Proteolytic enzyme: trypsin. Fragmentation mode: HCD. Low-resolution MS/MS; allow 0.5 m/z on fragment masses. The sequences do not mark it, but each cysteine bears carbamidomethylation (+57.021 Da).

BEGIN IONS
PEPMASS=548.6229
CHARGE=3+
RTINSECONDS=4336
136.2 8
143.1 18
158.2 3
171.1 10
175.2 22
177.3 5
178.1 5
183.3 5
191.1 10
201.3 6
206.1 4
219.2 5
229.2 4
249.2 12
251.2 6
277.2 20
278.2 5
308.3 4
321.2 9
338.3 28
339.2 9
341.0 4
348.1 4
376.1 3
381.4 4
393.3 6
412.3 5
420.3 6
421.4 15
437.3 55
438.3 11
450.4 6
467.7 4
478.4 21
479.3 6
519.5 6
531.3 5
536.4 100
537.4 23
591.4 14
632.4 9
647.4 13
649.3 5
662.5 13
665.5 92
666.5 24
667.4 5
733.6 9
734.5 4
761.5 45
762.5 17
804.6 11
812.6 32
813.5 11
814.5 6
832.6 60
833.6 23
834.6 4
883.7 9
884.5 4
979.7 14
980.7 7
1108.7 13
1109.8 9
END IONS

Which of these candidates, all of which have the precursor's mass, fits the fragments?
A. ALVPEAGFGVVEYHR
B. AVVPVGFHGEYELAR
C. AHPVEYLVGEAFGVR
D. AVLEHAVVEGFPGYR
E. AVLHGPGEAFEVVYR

Option E. b and y ions matched: 3 for A, 2 for B, 4 for C, 3 for D and 17 for E.

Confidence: confident, 99%
Assignments:
ion	m/z
y4+	536.4
y5+	665.5
b9+	832.6
y3+	437.3
b8+	761.5
y6+	812.6
y2+	338.3
y5+ isotope	666.5
b9+ isotope	833.6
y4+ isotope	537.4
y1+	175.2
b5+	478.4
a2+	143.1
b8+ isotope	762.5
b4+	421.4
b10+	979.7
y5-H2O+	647.4
b11+	1108.7
y3+ isotope	438.3
y6+ isotope	813.5
b2+	171.1
b7+	632.4
y2-NH3+	321.2
b11+ isotope	1109.8
y7+	883.7
imm. Y	136.2
b10+ isotope	980.7
b5+ isotope	479.3
y3-NH3+	420.3
a5+	450.4
y3++	219.2
b8++	381.4
y7+ isotope	884.5
y1-NH3+	158.2